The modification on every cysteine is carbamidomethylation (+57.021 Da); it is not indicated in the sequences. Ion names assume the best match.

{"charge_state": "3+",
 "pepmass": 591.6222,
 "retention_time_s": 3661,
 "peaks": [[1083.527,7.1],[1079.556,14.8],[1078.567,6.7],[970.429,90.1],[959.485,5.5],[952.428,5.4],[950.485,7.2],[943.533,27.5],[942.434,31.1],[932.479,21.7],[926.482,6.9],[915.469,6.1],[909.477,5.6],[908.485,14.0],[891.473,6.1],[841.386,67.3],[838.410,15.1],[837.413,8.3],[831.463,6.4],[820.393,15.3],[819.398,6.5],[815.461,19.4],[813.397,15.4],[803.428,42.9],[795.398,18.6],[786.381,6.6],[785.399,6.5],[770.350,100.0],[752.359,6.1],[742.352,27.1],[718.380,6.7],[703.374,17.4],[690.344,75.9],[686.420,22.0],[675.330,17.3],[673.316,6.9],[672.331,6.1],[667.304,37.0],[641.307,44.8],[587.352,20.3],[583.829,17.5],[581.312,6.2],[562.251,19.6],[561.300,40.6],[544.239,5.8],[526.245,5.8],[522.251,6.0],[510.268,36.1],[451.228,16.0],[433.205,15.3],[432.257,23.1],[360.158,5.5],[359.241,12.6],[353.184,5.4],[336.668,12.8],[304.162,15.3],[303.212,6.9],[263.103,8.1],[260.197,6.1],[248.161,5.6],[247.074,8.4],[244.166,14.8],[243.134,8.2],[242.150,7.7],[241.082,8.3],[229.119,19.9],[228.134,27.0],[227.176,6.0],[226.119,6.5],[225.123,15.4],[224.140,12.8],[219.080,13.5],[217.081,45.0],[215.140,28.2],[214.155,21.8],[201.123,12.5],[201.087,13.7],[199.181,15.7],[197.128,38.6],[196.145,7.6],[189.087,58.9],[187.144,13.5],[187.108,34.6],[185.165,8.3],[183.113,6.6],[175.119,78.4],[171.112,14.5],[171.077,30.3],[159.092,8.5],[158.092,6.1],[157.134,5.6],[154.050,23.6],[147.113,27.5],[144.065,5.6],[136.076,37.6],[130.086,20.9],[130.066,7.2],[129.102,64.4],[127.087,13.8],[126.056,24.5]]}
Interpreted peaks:
| m/z | ion |
|---|---|
| 147.113 | y1 +K |
| 303.212 | y2 +R |
| 432.257 | y3 +E |
| 561.300 | y4 +E |
| 690.344 | y5 +E |
| 803.428 | y6 +L |
| 932.479 | y7 +E |
| 225.123 | b2 +(-17.03)-QL |
| 510.268 | b4 +RE |
| 641.307 | b5 +M |
| 770.350 | b6 +E |
| 841.386 | b7 +A |
| 970.429 | b8 +E |
| 1083.527 | b9 +L |
| 129.102 | y1-H2O |
| 130.086 | y1-NH3 |
| 672.331 | y5-H2O |
| 673.316 | y5-NH3 |
| 336.668 | y5-H2O++ |
| 952.428 | b8-H2O |
| 197.128 | a2 |
| 742.352 | a6 |
| 813.397 | a7 |
| 942.434 | a8 |
| 544.239 | internal-EEER |
Putative peptide: (-17.03)-QLREMEAELEEERK
Probability correct: 0.99
Formula: C73H121N21O28S
Monoisotopic mass: 1771.8411 Da
Precursor error: +2.1 ppm
Cleavages seen: 11 of 13
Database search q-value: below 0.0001
Neutral mass: 1771.845 Da
Order taken from the database: Q1-L2, R3-E4

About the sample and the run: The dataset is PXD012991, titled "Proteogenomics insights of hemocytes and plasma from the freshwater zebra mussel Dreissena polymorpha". The sample originates from Dreissena polymorpha. Proteolytic enzyme: trypsin. MS used: Q Exactive.